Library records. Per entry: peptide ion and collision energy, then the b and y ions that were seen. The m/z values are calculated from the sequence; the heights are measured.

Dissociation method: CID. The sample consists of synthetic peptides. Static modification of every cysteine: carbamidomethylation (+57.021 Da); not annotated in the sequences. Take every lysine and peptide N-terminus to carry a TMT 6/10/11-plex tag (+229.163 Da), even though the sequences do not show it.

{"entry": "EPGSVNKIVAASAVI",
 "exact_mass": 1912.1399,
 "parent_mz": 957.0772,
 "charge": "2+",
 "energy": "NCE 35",
 "msms": [[891.530, 1000, "b14 2+"], [841.996, 670, "b13 2+"], [806.477, 430, "b12 2+"], [762.961, 360, "b11 2+"], [691.924, 240, "b9 2+"], [727.443, 210, "b10 2+"], [642.390, 110, "b8 2+"], [1554.942, 90, "y14"], [359.213, 80, "b1"], [585.848, 70, "b7 2+"], [1382.841, 30, "b9"], [777.974, 20, "y14 2+"], [1170.688, 20, "b7"], [1214.767, 20, "y10"], [1283.772, 20, "b8"], [600.319, 10, "b4"], [699.387, 10, "b5"], [813.430, 10, "b6"], [1453.878, 10, "b10"]]}

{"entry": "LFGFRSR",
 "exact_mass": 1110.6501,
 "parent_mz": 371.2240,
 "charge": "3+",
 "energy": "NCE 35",
 "msms": [[547.344, 1000, "b3"], [343.254, 865, "b1"], [262.151, 487, "y2"], [425.760, 432, "b5 2+"], [490.323, 378, "b2"], [469.276, 324, "b6 2+"], [385.209, 243, "y6 2+"], [175.119, 189, "y1"], [131.579, 108, "y2 2+"], [311.675, 108, "y5 2+"], [694.413, 108, "b4"], [283.164, 81, "y4 2+"], [209.630, 27, "y3 2+"], [418.252, 27, "y3"], [622.342, 27, "y5"]]}

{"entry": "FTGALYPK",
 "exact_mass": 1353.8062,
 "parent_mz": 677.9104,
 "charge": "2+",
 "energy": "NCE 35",
 "msms": [[473.328, 1000, "y2"], [882.492, 630, "b6"], [719.429, 500, "b5"], [606.345, 300, "b4"], [636.392, 300, "y3"], [978.582, 240, "y7"], [377.239, 190, "b1"], [376.276, 150, "y1"], [877.534, 150, "y6"], [749.476, 140, "y4"], [478.286, 120, "b2"], [535.308, 90, "b3"], [979.545, 80, "b7"], [820.513, 60, "y5"]]}

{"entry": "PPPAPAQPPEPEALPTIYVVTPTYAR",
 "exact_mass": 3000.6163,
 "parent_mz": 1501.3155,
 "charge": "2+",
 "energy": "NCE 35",
 "msms": [[888.514, 1000, "b7"], [1380.752, 560, "y12"], [1790.969, 540, "y16"], [592.366, 320, "b4"], [1211.662, 290, "b10"], [1069.568, 260, "y9"], [1621.879, 260, "b14"], [1437.758, 230, "b12"], [760.456, 190, "b6"], [1057.562, 190, "y19 2+"], [1564.873, 190, "y14"], [607.320, 140, "y5"], [708.367, 140, "y6"], [906.504, 100, "y8"], [1338.208, 100, "y25 2+"], [807.436, 80, "y7"], [1933.063, 70, "b17"], [1182.652, 60, "y10"], [1920.011, 60, "y17"], [985.567, 50, "b8"], [1508.795, 50, "b13"], [1289.681, 40, "y24 2+"], [1009.036, 30, "y18 2+"], [1157.110, 30, "y21 2+"], [1283.699, 30, "y11"], [1308.715, 30, "b11"], [689.418, 20, "b5"], [1082.620, 20, "b9"], [1205.636, 20, "y22 2+"], [1693.916, 20, "y15"], [1819.979, 20, "b16"], [510.267, 10, "y4"], [782.940, 10, "y14 2+"], [1121.591, 10, "y20 2+"], [1241.155, 10, "y23 2+"]]}

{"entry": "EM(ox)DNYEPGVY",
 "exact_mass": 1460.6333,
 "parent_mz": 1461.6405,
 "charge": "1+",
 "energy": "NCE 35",
 "msms": [[1027.424, 1000, "b6"], [1280.567, 470, "b9"], [898.381, 150, "b5"], [621.275, 130, "b3"], [1181.498, 60, "b8"], [735.318, 40, "b4"], [1124.477, 20, "b7"]]}

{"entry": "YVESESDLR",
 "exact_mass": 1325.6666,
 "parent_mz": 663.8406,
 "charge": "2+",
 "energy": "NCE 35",
 "msms": [[1039.478, 1000, "b7"], [288.203, 520, "y2"], [837.419, 90, "b5"], [621.345, 80, "b3"], [706.337, 50, "y6"], [934.448, 50, "y8"], [393.234, 40, "b1"], [490.262, 40, "y4"], [492.302, 30, "b2"], [835.379, 30, "y7"], [1152.562, 30, "b8"], [708.377, 20, "b4"], [924.451, 20, "b6"]]}

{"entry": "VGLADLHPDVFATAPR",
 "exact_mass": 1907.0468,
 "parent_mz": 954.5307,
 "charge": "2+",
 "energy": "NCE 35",
 "msms": [[685.408, 1000, "b5"], [761.430, 640, "y7"], [973.510, 580, "y9"], [1223.653, 570, "y11"], [935.551, 440, "b7"], [798.492, 330, "b6"], [1110.569, 310, "y10"], [1147.631, 310, "b9"], [499.344, 160, "b3"], [570.381, 130, "b4"], [1338.680, 120, "y12"], [386.260, 110, "b2"], [876.457, 100, "y8"], [1409.717, 100, "y13"], [1579.823, 100, "y15"], [662.362, 70, "y6"], [329.239, 60, "b1"], [697.388, 60, "b11 2+"], [790.415, 60, "y15 2+"], [623.853, 50, "b10 2+"], [732.906, 50, "b12 2+"], [574.319, 40, "b9 2+"], [1246.699, 40, "b10"], [515.294, 30, "y5"], [867.475, 30, "b15 2+"], [343.209, 20, "y3"], [444.257, 20, "y4"], [783.430, 20, "b13 2+"], [1393.768, 20, "b11"], [1522.801, 20, "y14"], [1636.890, 20, "b14"], [1032.604, 10, "b8"], [1464.805, 10, "b12"], [1733.942, 10, "b15"]]}

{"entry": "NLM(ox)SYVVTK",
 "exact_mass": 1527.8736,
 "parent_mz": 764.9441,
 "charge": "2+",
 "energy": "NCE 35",
 "msms": [[477.323, 1000, "y2"], [576.392, 769, "y3"], [925.556, 584, "y6"], [376.276, 554, "y1"], [457.297, 508, "b2"], [675.460, 508, "y4"], [1052.565, 446, "b7"], [953.496, 431, "b6"], [344.213, 415, "b1"], [838.524, 338, "y5"], [854.428, 308, "b5"], [1072.591, 277, "y7"], [604.333, 261, "b3"], [691.365, 246, "b4"], [1153.612, 246, "b8"], [1185.675, 185, "y8"], [463.281, 31, "y6 2+"], [593.341, 15, "y8 2+"]]}

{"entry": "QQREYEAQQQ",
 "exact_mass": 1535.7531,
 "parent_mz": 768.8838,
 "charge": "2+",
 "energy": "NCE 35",
 "msms": [[695.849, 1000, "b9 2+"], [631.820, 300, "b8 2+"], [1063.537, 160, "b6"], [532.272, 140, "b6 2+"], [1262.633, 140, "b8"], [1134.574, 130, "b7"], [567.791, 90, "b7 2+"], [934.494, 70, "b5"], [603.273, 60, "y5"], [1179.539, 60, "y9"], [275.135, 50, "y2"], [358.229, 50, "b1"], [467.751, 50, "b5 2+"], [526.244, 50, "y8 2+"], [1390.691, 50, "b9"], [486.287, 40, "b2"], [474.231, 30, "y4"], [642.388, 30, "b3"], [590.273, 20, "y9 2+"], [1051.480, 20, "y8"], [403.194, 10, "y3"], [771.431, 10, "b4"]]}

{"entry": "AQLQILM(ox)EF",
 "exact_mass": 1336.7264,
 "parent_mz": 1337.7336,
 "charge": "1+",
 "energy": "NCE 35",
 "msms": [[896.577, 1000, "b6"], [783.493, 870, "b5"], [1172.655, 810, "b8"], [670.409, 660, "b4"], [1043.612, 390, "b7"], [542.350, 140, "b3"], [429.266, 100, "b2"], [1037.534, 30, "y8"], [909.475, 20, "y7"]]}

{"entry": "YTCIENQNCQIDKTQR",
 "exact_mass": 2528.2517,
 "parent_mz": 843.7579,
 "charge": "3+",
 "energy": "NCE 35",
 "msms": [[381.245, 1000, "y4 2+"], [817.418, 852, "y11 2+"], [1178.077, 662, "b15 2+"], [1069.020, 459, "y15 2+"], [896.439, 406, "b5"], [1768.783, 378, "b12"], [767.396, 189, "b4"], [761.483, 176, "y4"], [1063.524, 176, "b13 2+"], [654.312, 149, "b3"], [1010.481, 149, "b6"], [696.367, 122, "y9 2+"], [760.396, 122, "y10 2+"], [876.510, 122, "y5"], [938.481, 122, "y13 2+"], [1018.496, 122, "y14 2+"], [1252.583, 122, "b8"], [1114.048, 108, "b14 2+"], [438.759, 95, "y5 2+"], [639.345, 95, "y8 2+"], [393.234, 81, "b1"], [881.939, 81, "y12 2+"], [1138.540, 81, "b7"], [495.301, 54, "y6 2+"], [559.330, 54, "y7 2+"], [1117.653, 54, "y7"], [1540.672, 54, "b10"], [404.225, 41, "y3"], [1412.614, 41, "b9"], [494.281, 27, "b2"], [989.594, 27, "y6"], [1277.683, 27, "y8"], [1391.726, 27, "y9"], [1633.828, 27, "y11"], [1653.756, 27, "b11"]]}